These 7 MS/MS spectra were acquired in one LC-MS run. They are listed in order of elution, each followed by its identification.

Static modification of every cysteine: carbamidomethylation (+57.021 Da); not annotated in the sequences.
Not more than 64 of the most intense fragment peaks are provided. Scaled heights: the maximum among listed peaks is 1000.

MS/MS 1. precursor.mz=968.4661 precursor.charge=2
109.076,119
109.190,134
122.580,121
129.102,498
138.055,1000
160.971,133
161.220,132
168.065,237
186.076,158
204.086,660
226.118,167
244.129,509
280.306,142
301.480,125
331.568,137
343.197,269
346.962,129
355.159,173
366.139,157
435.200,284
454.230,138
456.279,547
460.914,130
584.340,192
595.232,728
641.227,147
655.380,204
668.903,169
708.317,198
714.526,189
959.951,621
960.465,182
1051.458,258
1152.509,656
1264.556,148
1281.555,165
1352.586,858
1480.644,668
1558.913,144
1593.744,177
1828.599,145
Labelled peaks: 129.102 is y(1)-H2O; 226.118 is b(2)-H2O; 244.129 is b(2); 343.197 is b(3); 435.200 is y(3); 456.279 is b(4); 584.340 is b(5); 595.232 is y(4); 655.380 is b(6); 708.317 is y(5); 959.951 is p-NH3++; 1051.458 is y(8); 1152.509 is y(9); 1281.555 is y(10); 1352.586 is y(11); 1480.644 is y(12); 1593.744 is y(13)
Possible sequences:
#1 KDVLQAETSQQLCCQK, confident, 99%
Observed mass: 1934.918 Da

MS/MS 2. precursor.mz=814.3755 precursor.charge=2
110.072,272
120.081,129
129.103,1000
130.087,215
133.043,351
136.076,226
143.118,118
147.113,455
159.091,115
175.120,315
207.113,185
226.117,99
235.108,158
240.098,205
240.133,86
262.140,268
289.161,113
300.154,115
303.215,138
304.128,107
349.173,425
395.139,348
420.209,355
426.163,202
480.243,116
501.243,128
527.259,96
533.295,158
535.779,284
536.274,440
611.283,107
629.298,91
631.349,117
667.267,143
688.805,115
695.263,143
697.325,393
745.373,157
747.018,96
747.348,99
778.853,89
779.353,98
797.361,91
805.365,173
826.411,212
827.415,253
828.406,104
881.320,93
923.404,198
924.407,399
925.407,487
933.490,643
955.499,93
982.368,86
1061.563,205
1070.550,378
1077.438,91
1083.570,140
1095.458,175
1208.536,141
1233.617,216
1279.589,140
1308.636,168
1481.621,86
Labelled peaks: 110.072 is H immonium; 129.103 is y(1)-H2O; 130.087 is y(1)-NH3; 133.043 is C(cam) immonium; 136.076 is Y immonium; 147.113 is y(1); 207.113 is a(2); 235.108 is b(2); 262.140 is y(2); 349.173 is y(3); 395.139 is b(3); 420.209 is y(4); 533.295 is y(5); 535.779 is y(10)++; 667.267 is a(5); 695.263 is b(5); 697.325 is y(12)++; 778.853 is y(13)++; 779.353 is y(13)++ iso1; 805.365 is p-H2O++; 881.320 is b(7); 933.490 is y(9); 982.368 is b(8); 1070.550 is y(10); 1095.458 is b(9); 1208.536 is b(10); 1233.617 is y(11); 1279.589 is b(11)
Possible sequences:
#1 AYCYHGETLLASDK, confident, 99%
Observed mass: 1626.736 Da

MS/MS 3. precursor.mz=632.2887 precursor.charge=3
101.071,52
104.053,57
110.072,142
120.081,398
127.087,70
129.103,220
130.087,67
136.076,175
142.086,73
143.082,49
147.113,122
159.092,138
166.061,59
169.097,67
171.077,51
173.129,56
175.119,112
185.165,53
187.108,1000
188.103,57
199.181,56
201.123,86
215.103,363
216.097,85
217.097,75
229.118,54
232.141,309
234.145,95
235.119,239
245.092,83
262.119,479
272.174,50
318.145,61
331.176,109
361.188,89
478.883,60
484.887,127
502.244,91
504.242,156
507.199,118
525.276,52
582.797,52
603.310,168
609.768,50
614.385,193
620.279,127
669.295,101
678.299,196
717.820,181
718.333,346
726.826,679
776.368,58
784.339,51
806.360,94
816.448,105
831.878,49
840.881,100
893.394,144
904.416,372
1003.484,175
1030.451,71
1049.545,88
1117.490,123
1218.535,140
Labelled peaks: 110.072 is H immonium; 159.092 is W immonium; 175.119 is y(1); 187.108 is a(2); 201.123 is internal-LD-CO; 215.103 is b(2); 229.118 is internal-LD; 232.141 is y(2); 235.119 is internal-PH; 507.199 is y(4); 609.768 is y(10)++; 620.279 is y(5); 669.295 is y(11)-H2O++; 678.299 is y(11)++; 717.820 is y(12)-H2O++; 726.826 is y(12)++; 784.339 is y(13)++; 806.360 is y(6); 831.878 is y(14)-H2O++; 840.881 is y(14)++; 893.394 is y(7); 1030.451 is y(8); 1117.490 is y(9); 1218.535 is y(10)
Possible sequences:
#1 N(+0.98)VLDPHTSHSWLCDGR, confident, 99%
Observed mass: 1893.844 Da

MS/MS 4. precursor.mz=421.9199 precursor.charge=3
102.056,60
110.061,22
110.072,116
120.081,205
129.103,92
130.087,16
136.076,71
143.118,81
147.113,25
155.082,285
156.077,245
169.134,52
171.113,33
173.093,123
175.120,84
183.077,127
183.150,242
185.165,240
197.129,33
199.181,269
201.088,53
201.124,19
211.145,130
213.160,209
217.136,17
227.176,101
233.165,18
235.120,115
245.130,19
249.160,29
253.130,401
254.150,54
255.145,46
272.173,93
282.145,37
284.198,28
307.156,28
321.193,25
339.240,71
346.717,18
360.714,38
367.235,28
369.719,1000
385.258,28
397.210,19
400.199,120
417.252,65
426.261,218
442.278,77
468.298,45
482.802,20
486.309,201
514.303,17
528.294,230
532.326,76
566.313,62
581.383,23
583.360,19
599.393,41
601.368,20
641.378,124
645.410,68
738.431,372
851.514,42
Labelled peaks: 102.056 is a(1); 110.072 is H immonium; 120.081 is F immonium; 143.118 is internal-AV-CO; 156.077 is y(1); 171.113 is internal-AV; 173.093 is a(2); 183.077 is b(2)-H2O; 183.150 is internal-LP-CO; 185.165 is internal-VI-CO; 199.181 is internal-IL-CO; 201.088 is b(2); 211.145 is internal-LP; 213.160 is internal-VI; 217.136 is internal-FP-CO; 227.176 is internal-IL; 235.120 is y(2)-H2O; 245.130 is internal-FP; 253.130 is y(2); 282.145 is b(3)-H2O; 284.198 is internal-AVI; 321.193 is y(5)++; 339.240 is internal-PIK; 369.719 is y(6)++; 400.199 is y(3); 426.261 is y(7)++; 482.802 is y(8)++; 486.309 is internal-PIKF; 528.294 is y(4); 583.360 is internal-PIKFP; 641.378 is y(5); 738.431 is y(6); 851.514 is y(7)
Possible sequences:
#1 EAVILPIKFPH, confident, 99%
Observed mass: 1262.738 Da

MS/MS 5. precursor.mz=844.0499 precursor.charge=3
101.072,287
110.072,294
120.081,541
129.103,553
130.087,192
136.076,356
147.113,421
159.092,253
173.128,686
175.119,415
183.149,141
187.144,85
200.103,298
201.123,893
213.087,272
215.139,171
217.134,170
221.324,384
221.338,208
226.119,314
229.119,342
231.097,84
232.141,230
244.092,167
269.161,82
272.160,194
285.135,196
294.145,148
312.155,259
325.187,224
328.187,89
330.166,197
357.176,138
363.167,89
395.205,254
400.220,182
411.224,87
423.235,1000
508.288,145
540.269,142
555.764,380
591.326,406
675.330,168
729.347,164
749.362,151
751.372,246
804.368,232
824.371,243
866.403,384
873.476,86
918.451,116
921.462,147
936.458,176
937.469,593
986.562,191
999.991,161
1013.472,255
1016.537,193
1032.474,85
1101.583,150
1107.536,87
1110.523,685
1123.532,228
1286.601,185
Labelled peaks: 101.072 is Q immonium; 110.072 is H immonium; 120.081 is F immonium; 136.076 is Y immonium; 175.119 is y(1); 232.141 is y(2); 285.135 is b(2); 312.155 is internal-LDT-H2O; 330.166 is internal-LDT; 357.176 is internal-QDI; 395.205 is y(3); 508.288 is y(4); 555.764 is y(9)++; 675.330 is b(6); 751.372 is y(6); 804.368 is b(7); 866.403 is y(7); 1013.472 is y(8); 1032.474 is b(9); 1110.523 is y(9)
Possible sequences:
#1 FHATAFELDTDGNPFDQDIYGR selected as M+1, fairly confident, 90%
Observed mass: 2529.128 Da (M+1 peak)

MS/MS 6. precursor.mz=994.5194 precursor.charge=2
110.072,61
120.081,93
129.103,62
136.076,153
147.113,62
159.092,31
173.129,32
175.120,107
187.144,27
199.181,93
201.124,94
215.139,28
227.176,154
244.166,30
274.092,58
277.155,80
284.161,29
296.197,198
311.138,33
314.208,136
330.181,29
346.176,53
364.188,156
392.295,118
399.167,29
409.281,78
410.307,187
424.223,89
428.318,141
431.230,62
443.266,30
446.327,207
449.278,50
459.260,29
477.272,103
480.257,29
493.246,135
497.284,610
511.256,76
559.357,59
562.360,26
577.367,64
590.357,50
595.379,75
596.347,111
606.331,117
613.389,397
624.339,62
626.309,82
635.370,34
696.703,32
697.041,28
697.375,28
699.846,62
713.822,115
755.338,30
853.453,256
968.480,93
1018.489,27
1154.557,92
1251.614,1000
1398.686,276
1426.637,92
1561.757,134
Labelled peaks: 120.081 is F immonium; 136.076 is Y immonium; 159.092 is W immonium; 173.129 is internal-LS-CO; 175.120 is y(1); 199.181 is a(2); 201.124 is internal-LS; 227.176 is b(2); 277.155 is internal-LY; 296.197 is b(3)-H2O; 311.138 is internal-YF; 314.208 is b(3); 346.176 is internal-SLY-H2O; 364.188 is internal-SLY; 399.167 is internal-PWD; 409.281 is b(4)-H2O; 424.223 is internal-LYF; 477.272 is internal-LSLY; 480.257 is y(4)-NH3; 497.284 is y(4); 511.256 is internal-SLYF; 562.360 is a(5); 590.357 is b(5); 596.347 is y(5); 626.309 is y(11)++; 699.846 is y(12)++; 853.453 is y(8); 968.480 is y(9); 1154.557 is y(10); 1251.614 is y(11); 1398.686 is y(12); 1561.757 is y(13)
Possible sequences:
#1 ILSLYFPWDGAEVPPQR, confident, 99%
Observed mass: 1987.024 Da

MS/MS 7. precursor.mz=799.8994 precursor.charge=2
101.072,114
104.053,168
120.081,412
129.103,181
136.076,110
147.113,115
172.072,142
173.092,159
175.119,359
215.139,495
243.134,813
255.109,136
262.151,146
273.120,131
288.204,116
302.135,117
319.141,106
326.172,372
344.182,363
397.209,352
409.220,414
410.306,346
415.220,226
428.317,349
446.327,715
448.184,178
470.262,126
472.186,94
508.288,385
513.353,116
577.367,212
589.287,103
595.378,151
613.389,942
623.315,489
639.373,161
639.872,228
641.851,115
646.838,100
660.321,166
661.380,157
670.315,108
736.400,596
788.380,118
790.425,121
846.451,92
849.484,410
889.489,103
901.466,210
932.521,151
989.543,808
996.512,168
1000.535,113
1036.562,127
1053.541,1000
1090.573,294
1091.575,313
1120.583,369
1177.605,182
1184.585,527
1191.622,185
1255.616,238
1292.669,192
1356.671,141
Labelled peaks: 104.053 is M immonium; 120.081 is F immonium; 173.092 is internal-TA; 175.119 is y(1); 215.139 is a(2); 243.134 is b(2); 262.151 is y(2); 302.135 is internal-ETA; 326.172 is b(3)-H2O; 344.182 is b(3); 397.209 is b(4)-H2O; 409.220 is y(3); 415.220 is b(4); 508.288 is y(4); 623.315 is y(5); 736.400 is y(6); 849.484 is y(7); 932.521 is y(8)-CH4SO; 989.543 is y(9)-CH4SO; 996.512 is y(8); 1053.541 is y(9); 1120.583 is y(10)-CH4SO; 1184.585 is y(10); 1191.622 is y(11)-CH4SO; 1255.616 is y(11); 1292.669 is y(12)-CH4SO; 1356.671 is y(12)
Possible sequences:
#1 LETAMGM(+15.99)IIDVFSR, confident, 99%
Observed mass: 1597.784 Da

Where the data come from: Origin (species): Homo sapiens. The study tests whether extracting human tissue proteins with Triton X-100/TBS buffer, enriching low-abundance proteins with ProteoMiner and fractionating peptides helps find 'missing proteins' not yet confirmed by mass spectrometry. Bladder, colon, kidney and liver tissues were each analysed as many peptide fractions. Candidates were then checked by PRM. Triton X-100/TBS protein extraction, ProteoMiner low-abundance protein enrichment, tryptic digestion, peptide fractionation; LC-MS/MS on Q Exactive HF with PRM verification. Conditions of this sample: material: bladder tissue; method: LC-MS/MS, Q Exactive HF. Fragmented using HCD.